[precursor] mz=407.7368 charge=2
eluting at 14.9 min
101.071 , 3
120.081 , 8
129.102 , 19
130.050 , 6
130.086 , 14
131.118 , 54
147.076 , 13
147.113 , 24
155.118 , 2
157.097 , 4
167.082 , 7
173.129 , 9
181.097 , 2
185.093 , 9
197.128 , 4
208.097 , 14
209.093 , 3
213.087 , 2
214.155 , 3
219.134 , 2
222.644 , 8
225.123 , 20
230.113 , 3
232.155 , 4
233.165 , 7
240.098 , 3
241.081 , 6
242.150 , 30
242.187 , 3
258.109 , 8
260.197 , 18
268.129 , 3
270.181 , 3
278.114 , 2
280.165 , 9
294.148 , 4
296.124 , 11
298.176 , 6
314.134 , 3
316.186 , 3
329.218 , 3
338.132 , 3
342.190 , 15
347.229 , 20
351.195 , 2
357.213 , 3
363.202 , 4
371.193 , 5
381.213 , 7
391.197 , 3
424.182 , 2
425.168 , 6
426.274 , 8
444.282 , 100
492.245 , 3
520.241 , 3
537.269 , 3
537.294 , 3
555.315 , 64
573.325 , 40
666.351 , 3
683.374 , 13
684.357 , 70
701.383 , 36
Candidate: LQEPSLK, weak, 50%; LQEPSIK, weak, 50%
The sequence fits with Ile and with Leu.
Neutral mass: 813.459 Da
Fragment annotation for the first candidate: 101.071 = Imm-Q, 129.102 = y1-H2O, 130.086 = y1-NH3, 147.113 = y1, 157.097 = int. PS-CO, 167.082 = int. PS-H2O, 185.093 = int. PS, 214.155 = a2, 222.644 = y4^2+, 225.123 = b2-NH3, 230.113 = int. QE-CO, 240.098 = int. QE-H2O, 242.150 = b2, 242.187 = y2-H2O, 258.109 = int. QE, 260.197 = y2, 280.165 = int. PSL-H2O, 296.124 = int. EPS-H2O, 298.176 = int. PSL, 314.134 = int. EPS, 329.218 = y3-H2O, 342.190 = y6-H2O^2+, 347.229 = y3, 351.195 = y6^2+, 371.193 = b3, 426.274 = y4-H2O, 444.282 = y4, 537.269 = b5-H2O, 555.315 = y5-H2O, 573.325 = y5, 683.374 = y6-H2O, 684.357 = y6-NH3, 701.383 = y6

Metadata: Source species: Clostridioides difficile 630. The sample: strain: 630Δerm; genotype: wild type; material: cells; medium: brain heart infusion; treatment: none (control, before nisin); time: 0 min; extract: membrane fraction; method: Q Exactive, top10 DDA. Digestion: trypsin. Tandem mass spectra were obtained by HCD.